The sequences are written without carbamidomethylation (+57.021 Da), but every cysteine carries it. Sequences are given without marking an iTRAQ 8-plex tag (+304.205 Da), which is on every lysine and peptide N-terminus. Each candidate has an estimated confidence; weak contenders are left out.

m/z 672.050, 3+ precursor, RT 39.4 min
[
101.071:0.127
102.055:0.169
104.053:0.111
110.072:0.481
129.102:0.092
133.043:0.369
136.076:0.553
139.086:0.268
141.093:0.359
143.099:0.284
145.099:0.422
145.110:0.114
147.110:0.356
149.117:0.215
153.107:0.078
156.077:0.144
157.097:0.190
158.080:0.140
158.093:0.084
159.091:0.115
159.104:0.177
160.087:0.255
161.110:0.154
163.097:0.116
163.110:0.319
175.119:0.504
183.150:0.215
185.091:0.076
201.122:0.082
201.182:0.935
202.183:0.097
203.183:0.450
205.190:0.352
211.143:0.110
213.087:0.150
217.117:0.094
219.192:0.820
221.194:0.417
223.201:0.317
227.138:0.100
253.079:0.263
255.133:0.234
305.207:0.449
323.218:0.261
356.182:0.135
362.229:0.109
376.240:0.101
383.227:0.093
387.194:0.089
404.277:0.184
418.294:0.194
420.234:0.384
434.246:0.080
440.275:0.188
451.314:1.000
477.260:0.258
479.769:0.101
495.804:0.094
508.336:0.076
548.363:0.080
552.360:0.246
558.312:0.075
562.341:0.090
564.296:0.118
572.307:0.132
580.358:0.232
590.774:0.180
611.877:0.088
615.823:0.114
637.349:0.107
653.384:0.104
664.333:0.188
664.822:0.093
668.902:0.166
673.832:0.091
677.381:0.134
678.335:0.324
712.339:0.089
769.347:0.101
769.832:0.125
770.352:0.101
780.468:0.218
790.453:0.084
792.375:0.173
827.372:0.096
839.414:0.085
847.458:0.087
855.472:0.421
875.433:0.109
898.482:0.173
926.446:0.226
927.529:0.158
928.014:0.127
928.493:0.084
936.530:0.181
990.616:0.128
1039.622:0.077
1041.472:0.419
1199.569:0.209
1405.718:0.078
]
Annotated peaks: 175.119 y1, 678.335 y6, 792.375 y7, 362.229 b1, 477.260 b2, 564.296 b3, 677.381 b4, 790.453 b5, 611.877 b6²⁺, 668.902 b7²⁺, 158.093 y1-NH3, 104.053 imm M
Possible identities: {"GDSILKNPAMGFR": 0.90}
Molecular formula: C75[13C]14H148N24[15N]2O24S; Calculated monoisotopic mass: 2013.1291 Da; Bond coverage: 8 of 12; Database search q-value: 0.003

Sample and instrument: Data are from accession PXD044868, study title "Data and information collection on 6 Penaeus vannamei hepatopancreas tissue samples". Sample origin: Penaeus vannamei. Conditions of this sample: material: hepatopancreas; treatment: white spot syndrome virus infection; time: 12 h post infection. The digesting enzyme was trypsin. Mass spectrometer used: Q Exactive HF.